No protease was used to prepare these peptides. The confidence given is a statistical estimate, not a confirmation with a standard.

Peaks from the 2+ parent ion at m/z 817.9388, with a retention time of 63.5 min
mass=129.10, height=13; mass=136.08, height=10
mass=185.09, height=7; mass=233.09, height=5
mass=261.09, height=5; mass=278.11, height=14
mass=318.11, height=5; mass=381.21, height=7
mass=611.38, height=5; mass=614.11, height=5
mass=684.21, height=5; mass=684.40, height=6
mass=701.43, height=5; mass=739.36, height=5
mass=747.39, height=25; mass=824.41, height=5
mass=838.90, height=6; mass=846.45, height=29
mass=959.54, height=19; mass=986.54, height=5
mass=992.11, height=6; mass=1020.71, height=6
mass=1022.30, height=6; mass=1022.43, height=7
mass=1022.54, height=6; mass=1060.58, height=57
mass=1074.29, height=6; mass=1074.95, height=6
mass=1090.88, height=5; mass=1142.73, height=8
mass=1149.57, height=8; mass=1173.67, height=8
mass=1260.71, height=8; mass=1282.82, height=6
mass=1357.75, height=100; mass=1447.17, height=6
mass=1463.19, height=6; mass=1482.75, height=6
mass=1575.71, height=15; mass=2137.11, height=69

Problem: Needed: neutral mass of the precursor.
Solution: 1633.863 Da, from (m/z − 1.00728) × 2.

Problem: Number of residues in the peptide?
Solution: It has 15 residues.

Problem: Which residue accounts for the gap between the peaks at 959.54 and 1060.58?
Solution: Subtraction gives 101.04, which matches the residue mass of threonine (T) (101.05).

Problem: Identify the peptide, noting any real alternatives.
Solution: YNPSITIVGTLEAEK
Match confidence: near certain, 99%
Other candidates: none

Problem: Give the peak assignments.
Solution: y(1)-H2O = 129.10, immonium Y = 136.08, internal PS = 185.09, b(2)-NH3 = 261.09, b(2) = 278.11, internal PSITIV = 611.38, y(7) = 747.39, y(8) = 846.45, y(9) = 959.54, y(10) = 1060.58, y(11) = 1173.67, y(12) = 1260.71, y(13) = 1357.75

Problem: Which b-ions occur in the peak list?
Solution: b2.

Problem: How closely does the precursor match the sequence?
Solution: theoretical_mz=817.9354; error=+4.1 ppm.